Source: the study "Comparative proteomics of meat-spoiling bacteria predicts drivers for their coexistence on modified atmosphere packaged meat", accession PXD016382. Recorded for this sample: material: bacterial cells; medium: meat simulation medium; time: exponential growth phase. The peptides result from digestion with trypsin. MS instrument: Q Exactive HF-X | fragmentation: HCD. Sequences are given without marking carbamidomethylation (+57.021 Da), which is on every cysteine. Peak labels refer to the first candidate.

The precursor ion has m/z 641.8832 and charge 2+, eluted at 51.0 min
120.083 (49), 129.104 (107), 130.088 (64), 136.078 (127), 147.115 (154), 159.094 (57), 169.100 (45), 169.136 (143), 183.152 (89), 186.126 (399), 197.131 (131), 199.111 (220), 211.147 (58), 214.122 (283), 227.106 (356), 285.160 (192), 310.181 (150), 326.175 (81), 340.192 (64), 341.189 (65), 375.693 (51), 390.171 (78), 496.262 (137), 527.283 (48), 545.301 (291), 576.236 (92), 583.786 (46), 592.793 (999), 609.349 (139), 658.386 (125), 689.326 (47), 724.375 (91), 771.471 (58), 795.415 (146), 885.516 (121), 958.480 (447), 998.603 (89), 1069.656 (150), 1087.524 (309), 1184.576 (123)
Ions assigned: 129.10 (y1-H2O), 130.09 (y1-NH3), 147.12 (y1), 186.13 (a2), 214.12 (b2), 285.16 (b3), 545.30 (y5), 658.39 (y6), 771.47 (y7), 885.52 (y8), 998.60 (y9)
First choice: NVALNILPTAEK (99%)
Mods: none
Chemical formula: C57H99N15O18
Calculated mass: 1281.7293 Da
Error: +17.6 ppm
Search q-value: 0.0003
Order taken from the database: N1-V2, P8-E11
Probable second peptide in the scan: VPEYADIWYK [z=2] - 197.13 (b2), 310.18 (y2), 326.18 (b3), 496.26 (y3), 609.35 (y4), 724.38 (y5), 795.42 (y6), 958.48 (y7), 1087.52 (y8), 1184.58 (y9)